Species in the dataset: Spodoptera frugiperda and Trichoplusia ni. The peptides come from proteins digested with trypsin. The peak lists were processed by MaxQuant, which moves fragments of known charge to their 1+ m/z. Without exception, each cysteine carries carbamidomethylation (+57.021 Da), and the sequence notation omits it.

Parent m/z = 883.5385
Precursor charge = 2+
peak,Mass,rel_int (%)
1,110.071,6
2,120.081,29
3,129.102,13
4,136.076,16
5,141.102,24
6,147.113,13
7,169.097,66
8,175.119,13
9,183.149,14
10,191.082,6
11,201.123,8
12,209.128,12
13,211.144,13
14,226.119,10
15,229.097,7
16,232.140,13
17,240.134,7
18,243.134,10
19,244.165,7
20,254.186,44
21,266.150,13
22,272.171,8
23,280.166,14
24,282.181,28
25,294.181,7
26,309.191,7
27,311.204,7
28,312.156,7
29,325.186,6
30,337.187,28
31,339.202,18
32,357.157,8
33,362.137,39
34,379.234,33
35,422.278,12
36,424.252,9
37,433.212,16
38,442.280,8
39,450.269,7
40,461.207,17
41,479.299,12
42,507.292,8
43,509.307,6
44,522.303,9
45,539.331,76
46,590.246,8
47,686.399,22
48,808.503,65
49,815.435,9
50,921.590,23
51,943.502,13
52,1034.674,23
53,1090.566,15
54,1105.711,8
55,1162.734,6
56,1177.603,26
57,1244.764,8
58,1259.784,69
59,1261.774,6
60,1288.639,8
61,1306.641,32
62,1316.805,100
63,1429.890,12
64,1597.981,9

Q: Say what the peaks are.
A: 141.102 [a2], 169.097 [b2], 175.119 [y1], 183.149 [internal LP-CO], 211.144 [internal LP], 226.119 [internal PGA], 240.134 [internal APA], 266.150 [b3], 272.171 [y2], 282.181 [internal PAL], 309.191 [a4], 325.186 [internal LGPG], 337.187 [b4], 339.202 [internal PALG], 422.278 [a5], 424.252 [internal PALAA], 450.269 [b5], 479.299 [a6], 507.292 [b6], 808.503 [y8], 921.590 [y9], 1034.674 [y10], 1105.711 [y11], 1162.734 [y12], 1259.784 [y13], 1316.805 [y14], 1429.890 [y15], 1597.981 [y17]

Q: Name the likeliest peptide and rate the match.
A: PAPALGPGALLPALAALPR (0.99)